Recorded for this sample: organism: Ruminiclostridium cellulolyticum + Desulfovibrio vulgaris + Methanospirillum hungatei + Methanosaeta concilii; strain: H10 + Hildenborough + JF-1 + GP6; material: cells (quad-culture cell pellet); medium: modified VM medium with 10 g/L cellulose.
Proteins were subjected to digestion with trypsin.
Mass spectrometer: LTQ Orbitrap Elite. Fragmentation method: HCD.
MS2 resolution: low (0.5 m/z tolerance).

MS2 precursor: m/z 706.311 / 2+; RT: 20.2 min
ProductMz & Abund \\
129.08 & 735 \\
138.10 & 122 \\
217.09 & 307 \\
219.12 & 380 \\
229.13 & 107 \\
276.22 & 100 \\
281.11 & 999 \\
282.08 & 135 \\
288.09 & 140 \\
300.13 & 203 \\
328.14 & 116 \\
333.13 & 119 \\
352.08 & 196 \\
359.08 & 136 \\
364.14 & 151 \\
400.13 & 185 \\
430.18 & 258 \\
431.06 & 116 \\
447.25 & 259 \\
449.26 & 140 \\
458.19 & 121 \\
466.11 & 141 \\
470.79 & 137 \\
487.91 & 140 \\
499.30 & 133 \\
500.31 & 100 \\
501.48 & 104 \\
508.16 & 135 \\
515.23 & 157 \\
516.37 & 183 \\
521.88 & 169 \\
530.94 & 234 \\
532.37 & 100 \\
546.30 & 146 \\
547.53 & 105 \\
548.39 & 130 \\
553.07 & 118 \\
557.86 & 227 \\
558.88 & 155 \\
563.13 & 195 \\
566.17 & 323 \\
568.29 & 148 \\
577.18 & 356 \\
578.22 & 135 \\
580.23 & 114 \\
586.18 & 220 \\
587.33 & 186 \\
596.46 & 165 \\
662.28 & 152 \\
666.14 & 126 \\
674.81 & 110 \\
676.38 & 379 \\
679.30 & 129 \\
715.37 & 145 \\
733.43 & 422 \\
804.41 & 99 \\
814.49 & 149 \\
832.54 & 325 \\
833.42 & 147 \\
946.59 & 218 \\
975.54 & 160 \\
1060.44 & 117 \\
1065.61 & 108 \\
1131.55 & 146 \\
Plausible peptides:
* GVKDDAFVNNAM(+15.99)D [0.99]
Modified residues: oxidation on M12; Elemental formula: C58H90N16O23S; Monoisotopic mass: 1410.6085 Da; Intensity explained: 43%; From protein: SLH domain-containing protein (Ccel_3398, B8I1Q1); Protein's organism: Ruminiclostridium cellulolyticum; Specificity: one end was not made by the enzyme; Order taken from the database: G1-D4, M12-D13
Fragment matches:
  129.08 a2+
  281.11 y2+
  352.08 y3+
  400.13 b4+
  466.11 y4+
  515.23 b5+
  563.13 y5-NH3+
  566.17 b11++
  568.29 b6-H2O+
  580.23 y5+
  586.18 b6+
  662.28 y6-NH3+
  679.30 y6+
  715.37 b7-H2O+
  733.43 b7+
  814.49 b8-H2O+
  832.54 b8+
  833.42 b8+ isotope
  946.59 b9+
  1060.44 b10+
  1131.55 b11+